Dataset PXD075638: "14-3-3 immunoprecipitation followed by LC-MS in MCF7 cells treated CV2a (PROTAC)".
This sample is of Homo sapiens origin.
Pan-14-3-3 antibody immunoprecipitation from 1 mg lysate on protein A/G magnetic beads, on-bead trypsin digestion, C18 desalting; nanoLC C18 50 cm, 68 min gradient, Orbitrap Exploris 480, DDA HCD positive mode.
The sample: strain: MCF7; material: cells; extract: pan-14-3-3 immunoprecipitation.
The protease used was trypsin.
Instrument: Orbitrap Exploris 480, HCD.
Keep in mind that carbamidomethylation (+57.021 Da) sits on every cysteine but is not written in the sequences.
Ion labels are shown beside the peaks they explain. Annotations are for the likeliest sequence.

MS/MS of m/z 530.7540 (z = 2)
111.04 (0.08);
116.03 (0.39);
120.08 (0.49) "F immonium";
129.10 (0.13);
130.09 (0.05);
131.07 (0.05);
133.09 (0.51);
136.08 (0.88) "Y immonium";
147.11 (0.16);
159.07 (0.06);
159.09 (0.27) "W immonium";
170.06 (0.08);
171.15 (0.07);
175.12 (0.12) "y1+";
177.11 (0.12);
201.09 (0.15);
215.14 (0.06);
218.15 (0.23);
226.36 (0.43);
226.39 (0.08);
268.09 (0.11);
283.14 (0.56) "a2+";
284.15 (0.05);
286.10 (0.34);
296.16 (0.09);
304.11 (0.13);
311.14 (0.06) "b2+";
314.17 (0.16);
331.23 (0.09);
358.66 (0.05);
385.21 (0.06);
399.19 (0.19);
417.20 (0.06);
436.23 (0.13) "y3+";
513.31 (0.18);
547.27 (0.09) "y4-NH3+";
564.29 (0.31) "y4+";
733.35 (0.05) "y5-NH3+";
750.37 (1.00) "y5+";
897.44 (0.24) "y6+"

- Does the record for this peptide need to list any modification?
  No modification to report.

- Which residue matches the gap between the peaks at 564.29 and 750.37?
  The spacing of 186.08 matches tryptophan (W), whose residue mass is 186.08.

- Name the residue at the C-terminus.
  The residue is arginine (R).

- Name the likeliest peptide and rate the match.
  * YFWQNFR 0.98

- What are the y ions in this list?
  y1, y3, y4, y5 and y6.

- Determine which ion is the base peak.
  m/z 750.37 is due to y5+, that is, the last 5 residues (WQNFR), charge 1+.